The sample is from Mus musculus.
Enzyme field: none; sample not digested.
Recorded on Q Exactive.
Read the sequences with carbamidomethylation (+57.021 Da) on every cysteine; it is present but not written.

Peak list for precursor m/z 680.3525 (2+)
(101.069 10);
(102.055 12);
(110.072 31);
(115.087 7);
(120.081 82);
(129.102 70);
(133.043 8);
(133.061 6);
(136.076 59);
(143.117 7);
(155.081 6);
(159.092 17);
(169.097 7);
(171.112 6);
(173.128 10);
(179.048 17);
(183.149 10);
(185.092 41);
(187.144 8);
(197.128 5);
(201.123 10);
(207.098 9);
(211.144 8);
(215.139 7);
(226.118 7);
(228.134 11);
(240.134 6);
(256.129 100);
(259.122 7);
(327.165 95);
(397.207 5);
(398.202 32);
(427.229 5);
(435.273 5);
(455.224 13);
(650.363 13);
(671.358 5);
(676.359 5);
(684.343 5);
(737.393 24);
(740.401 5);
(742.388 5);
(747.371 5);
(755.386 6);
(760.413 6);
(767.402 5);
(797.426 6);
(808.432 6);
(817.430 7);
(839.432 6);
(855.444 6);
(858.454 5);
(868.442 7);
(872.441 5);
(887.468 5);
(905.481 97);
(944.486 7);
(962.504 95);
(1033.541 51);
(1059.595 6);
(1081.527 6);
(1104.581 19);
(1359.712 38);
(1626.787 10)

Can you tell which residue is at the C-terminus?
Phenylalanine, written F.

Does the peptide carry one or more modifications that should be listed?
Yep: acetylation on the N-terminus.

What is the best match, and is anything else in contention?
[+42.0106]-AAAAAGPASSQRLF, very high

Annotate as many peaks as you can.
101.069 Imm-Q
120.081 Imm-F
155.081 int. GP
169.097 int. PA
185.092 b2
226.118 int. AGP
228.134 a3
256.129 b3
327.165 b4
398.202 b5
427.229 a6
435.273 y3
455.224 b6
650.363 y5
737.393 y6
808.432 y7
887.468 y8-H2O
905.481 y8
944.486 y9-H2O
962.504 y9
1033.541 y10
1081.527 b12
1104.581 y11

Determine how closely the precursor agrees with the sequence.
Error -2.8 ppm vs. calculated m/z 680.3544.

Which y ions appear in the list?
y3, y5, y6, y7, y8, y9, y10 and y11.

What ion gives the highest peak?
The peak at m/z 256.129 belongs to b3, i.e. the first 3 residues (AAA), charge 1+.

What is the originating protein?
Protein SGT1 homolog (Sugt1, Q9CX34), residues 2 to 15.